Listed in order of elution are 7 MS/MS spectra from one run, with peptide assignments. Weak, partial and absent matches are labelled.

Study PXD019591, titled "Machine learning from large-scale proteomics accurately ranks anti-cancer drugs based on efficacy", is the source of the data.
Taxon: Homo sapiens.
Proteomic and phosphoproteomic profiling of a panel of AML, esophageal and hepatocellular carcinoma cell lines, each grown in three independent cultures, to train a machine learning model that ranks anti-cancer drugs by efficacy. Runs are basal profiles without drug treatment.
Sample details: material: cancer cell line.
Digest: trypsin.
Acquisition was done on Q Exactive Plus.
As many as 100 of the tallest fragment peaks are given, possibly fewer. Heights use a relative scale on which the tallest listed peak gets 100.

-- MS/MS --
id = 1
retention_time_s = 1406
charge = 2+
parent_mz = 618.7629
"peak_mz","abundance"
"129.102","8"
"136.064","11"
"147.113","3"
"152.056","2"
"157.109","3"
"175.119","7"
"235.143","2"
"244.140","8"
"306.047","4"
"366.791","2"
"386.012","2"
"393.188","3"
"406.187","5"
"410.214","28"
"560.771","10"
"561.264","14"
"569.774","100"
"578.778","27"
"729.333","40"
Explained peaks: y1-H2O = 157.109 | y1 = 175.119 | b2 = 244.140 | y3 = 406.187 | b4-H3PO4 = 410.214 | precursor-H3PO4 2+ = 569.774 | y6 = 729.333
Best hit: RSPS(ph)PPEAC(cam)R
Match confidence: fairly confident, 90%

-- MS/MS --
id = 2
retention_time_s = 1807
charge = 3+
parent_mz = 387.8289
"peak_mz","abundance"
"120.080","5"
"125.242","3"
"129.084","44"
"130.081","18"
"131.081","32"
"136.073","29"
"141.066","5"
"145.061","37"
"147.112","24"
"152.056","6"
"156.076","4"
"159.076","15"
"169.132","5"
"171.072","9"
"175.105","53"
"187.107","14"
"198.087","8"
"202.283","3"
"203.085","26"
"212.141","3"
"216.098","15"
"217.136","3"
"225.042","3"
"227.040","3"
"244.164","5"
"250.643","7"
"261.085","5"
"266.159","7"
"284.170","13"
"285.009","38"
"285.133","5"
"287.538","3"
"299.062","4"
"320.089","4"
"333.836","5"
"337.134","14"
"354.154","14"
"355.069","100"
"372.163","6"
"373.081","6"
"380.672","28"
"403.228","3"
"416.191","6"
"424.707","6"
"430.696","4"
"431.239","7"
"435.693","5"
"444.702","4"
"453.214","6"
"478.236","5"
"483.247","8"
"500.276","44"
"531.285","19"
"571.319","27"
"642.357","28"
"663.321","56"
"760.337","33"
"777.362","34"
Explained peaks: Imm-F = 120.080 | a2 = 131.081 | Imm-Y = 136.073 | b2-H2O = 141.066 | y1 = 147.112 | b2 = 159.076 | b3-H2O = 198.087 | b3 = 216.098 | y2-H2O = 266.159 | y2 = 284.170 | y7-H3PO4 2+ = 424.707 | y3 = 431.239 | y8-H3PO4 2+ = 453.214 | y5-H3PO4 = 663.321 | y6-H3PO4 = 777.362
Best hit: ASGANYS(ph)FHK
Match confidence: confident, 98%

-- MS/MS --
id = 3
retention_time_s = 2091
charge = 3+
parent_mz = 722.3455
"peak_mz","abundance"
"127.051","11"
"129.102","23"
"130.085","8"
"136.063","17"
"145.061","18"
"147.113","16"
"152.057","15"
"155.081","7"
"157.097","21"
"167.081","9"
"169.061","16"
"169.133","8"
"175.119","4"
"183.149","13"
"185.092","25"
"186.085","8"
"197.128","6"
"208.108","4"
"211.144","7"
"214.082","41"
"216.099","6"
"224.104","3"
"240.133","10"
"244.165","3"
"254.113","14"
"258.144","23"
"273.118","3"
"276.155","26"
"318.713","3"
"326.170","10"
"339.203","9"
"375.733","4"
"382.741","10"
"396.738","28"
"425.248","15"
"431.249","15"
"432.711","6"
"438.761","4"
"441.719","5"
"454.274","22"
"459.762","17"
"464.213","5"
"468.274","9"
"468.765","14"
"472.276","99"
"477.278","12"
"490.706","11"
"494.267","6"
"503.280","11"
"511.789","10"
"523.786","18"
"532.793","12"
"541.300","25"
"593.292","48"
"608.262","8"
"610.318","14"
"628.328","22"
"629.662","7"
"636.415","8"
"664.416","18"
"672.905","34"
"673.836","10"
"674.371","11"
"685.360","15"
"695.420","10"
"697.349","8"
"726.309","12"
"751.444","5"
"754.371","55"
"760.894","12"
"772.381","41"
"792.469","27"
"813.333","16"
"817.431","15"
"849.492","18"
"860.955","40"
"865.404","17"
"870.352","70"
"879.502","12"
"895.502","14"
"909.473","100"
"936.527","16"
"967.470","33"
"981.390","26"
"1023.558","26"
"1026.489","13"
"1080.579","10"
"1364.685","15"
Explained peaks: b2-H2O = 127.051 | y1-H2O = 129.102 | y1-NH3 = 130.085 | b2 = 145.061 | y1 = 147.113 | b3-H2O = 214.082 | y2-H2O = 258.144 | QGS internal = 273.118 | y2 = 276.155 | PVE internal = 326.170 | PIQ internal = 339.203 | PSIR internal = 454.274 | y4 = 472.276 | y9-H2O 2+ = 490.706 | b10-H2O 2+ = 503.280 | y5-H3PO4 = 541.300 | y6-H3PO4 = 628.328 | PSIRPI internal = 664.416 | b7 = 685.360 | y6 = 726.309 | y8-H3PO4 = 772.381 | y7 = 813.333 | y8 = 870.352 | b9 = 895.502 | y18 2+ = 967.470 | y9-NH3 = 981.390 | b10 = 1023.558 | b11 = 1080.579
Best hit: GSSPSIRPIQGSQGSSS(ph)PVEK
Match confidence: fairly confident, 95%

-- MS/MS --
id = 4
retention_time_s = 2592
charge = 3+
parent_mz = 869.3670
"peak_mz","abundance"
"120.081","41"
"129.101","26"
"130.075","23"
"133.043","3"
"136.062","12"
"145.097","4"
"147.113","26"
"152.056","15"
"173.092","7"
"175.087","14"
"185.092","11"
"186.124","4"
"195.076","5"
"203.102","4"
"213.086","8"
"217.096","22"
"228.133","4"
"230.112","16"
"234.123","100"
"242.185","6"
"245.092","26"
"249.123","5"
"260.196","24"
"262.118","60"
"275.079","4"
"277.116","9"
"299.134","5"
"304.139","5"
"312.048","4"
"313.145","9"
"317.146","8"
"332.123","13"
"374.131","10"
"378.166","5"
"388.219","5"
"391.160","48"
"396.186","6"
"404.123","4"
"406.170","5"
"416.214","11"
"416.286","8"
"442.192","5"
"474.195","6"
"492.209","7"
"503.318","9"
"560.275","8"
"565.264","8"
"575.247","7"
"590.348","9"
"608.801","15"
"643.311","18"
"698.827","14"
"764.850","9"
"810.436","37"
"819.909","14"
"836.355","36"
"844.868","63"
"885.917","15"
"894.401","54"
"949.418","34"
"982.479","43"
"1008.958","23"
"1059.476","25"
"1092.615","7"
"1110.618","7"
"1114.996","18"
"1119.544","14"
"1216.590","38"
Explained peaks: Imm-F = 120.081 | y1-H2O = 129.101 | Imm-C(cam) = 133.043 | y1 = 147.113 | TT-H2O internal = 185.092 | TT internal = 203.102 | QV internal = 228.133 | TQ internal = 230.112 | a2 = 234.123 | y2-H2O = 242.185 | b2-NH3 = 245.092 | FE-CO internal = 249.123 | y2 = 260.196 | b2 = 262.118 | C(cam)N internal = 275.079 | FE internal = 277.116 | b3-NH3 = 374.131 | FET internal = 378.166 | b3 = 391.160 | C(cam)NE internal = 404.123 | y4 = 416.286 | b4-H2O = 474.195 | b4 = 492.209 | y5 = 503.318 | y11 2+ = 560.275 | b5-H2O = 575.247 | y6 = 590.348 | y12 2+ = 608.801 | y13-H3PO4 2+ = 643.311 | y15-H3PO4 2+ = 764.850 | y8 = 810.436 | y16-H3PO4 2+ = 844.868 | y17-H3PO4 2+ = 894.401 | y10 = 982.479 | y19-H3PO4 2+ = 1008.958 | y20-H3PO4 2+ = 1059.476 | y11 = 1119.544 | y12 = 1216.590
Best hit: NFETTQVC(cam)NES(ph)PHGDGYSSGVIK
Match confidence: confident, 99%

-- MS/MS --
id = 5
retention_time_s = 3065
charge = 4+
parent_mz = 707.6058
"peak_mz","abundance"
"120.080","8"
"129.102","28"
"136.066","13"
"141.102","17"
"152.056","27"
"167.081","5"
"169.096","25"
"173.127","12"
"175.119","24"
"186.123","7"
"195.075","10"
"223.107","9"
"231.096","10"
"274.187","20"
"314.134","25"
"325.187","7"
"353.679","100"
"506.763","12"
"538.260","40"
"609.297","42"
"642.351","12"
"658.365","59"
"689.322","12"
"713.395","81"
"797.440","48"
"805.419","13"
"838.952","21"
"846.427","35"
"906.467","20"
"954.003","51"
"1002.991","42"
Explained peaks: Imm-F = 120.080 | PA-CO internal = 141.102 | PA internal = 169.096 | y1 = 175.119 | TE internal = 231.096 | b3-NH3 = 325.187 | y6 2+ = 353.679 | y4 = 538.260 | y5 = 609.297 | y6-NH3 = 689.322 | b13-H3PO4 2+ = 713.395 | b15-H3PO4 2+ = 797.440 | y7 = 805.419 | b15 2+ = 846.427 | y8 = 906.467 | b18-H2O 2+ = 1002.991
Best hit: KVNVTVDYIRPAS(ph)PATETVPAFSER
Match confidence: leaning, 65%
Close rivals: KVNVT(ph)VDYIRPASPATETVPAFSER [doubtful, 25%]
The fragments leave the site open.

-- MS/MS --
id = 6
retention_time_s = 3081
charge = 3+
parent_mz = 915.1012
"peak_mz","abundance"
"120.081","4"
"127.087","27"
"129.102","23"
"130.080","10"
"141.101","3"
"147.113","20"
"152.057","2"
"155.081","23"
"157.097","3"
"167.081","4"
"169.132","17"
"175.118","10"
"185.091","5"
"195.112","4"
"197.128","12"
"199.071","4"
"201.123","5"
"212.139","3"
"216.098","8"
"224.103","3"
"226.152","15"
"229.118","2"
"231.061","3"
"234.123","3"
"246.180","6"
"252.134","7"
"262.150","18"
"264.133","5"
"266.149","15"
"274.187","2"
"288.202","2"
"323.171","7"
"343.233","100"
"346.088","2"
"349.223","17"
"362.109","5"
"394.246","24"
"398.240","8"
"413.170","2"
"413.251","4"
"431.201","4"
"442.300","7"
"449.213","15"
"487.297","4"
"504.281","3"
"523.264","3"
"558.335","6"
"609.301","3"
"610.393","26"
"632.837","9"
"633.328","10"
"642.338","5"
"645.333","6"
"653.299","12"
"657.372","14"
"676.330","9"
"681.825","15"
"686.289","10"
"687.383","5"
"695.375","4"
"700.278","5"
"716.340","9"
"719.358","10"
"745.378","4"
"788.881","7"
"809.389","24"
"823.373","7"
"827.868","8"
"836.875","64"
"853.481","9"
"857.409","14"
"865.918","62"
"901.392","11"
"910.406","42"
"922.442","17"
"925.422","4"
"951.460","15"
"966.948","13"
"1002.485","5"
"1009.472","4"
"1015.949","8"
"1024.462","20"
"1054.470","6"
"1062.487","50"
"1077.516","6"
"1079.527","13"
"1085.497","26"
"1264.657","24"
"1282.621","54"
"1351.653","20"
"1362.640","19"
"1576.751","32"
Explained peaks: y1-H2O = 129.102 | y1 = 147.113 | b2 = 226.152 | y2 = 246.180 | PPA internal = 266.149 | y3 = 343.233 | PPS(ph) internal = 362.109 | b4 = 394.246 | y4 = 442.300 | y6 = 610.393 | y12-H3PO4 2+ = 632.837 | b13-H3PO4 2+ = 642.338 | b7-H3PO4 = 657.372 | y12 2+ = 681.825 | PPS(ph)PVQ internal = 686.289 | y13-H2O 2+ = 716.340 | b9-H3PO4 = 853.481 | b9 = 951.460 | b10-NH3 = 1062.487 | y9 = 1077.516 | b10 = 1079.527 | y12-H3PO4 = 1264.657 | y12 = 1362.640
Best hit: KPPAPPS(ph)PVQSQSPSTNWS(ph)PAVPVK
Match confidence: fairly confident, 90%

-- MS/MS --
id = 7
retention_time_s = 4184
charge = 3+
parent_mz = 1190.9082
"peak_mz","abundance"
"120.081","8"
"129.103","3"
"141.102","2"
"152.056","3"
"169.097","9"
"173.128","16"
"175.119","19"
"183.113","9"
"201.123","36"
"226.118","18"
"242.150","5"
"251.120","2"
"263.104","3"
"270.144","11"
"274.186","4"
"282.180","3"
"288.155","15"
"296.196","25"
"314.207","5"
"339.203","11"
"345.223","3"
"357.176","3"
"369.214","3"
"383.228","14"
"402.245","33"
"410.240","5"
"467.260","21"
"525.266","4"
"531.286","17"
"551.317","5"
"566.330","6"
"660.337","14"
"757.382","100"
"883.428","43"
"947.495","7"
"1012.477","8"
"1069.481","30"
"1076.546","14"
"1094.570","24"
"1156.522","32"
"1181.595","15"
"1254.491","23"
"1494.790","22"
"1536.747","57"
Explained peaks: Imm-F = 120.081 | PA-CO internal = 141.102 | PA internal = 169.097 | a2 = 173.128 | y1 = 175.119 | b2-H2O = 183.113 | b2 = 201.123 | PQ internal = 226.118 | LQ internal = 242.150 | SLS-H2O internal = 270.144 | y2 = 274.186 | PAL internal = 282.180 | SLS internal = 288.155 | b3-H2O = 296.196 | b3 = 314.207 | PQL internal = 339.203 | y3 = 345.223 | LQD internal = 357.176 | LSPA internal = 369.214 | b4-H2O = 383.228 | y4 = 402.245 | PALQ internal = 410.240 | PQLQ internal = 467.260 | PALQD internal = 525.266 | y5 = 531.286 | b6-H2O = 551.317 | PQLQV internal = 566.330 | y7 = 757.382 | y9-H3PO4 = 883.428 | y11-H3PO4 = 1069.481 | y12-H3PO4 = 1156.522 | y12 = 1254.491 | b14 = 1494.790 | y29-H3PO4 2+ = 1536.747
Best hit: LSLSPALQDALHTFPQLQVEQSGEGS(ph)PEEGAVR
Match confidence: fairly confident, 90%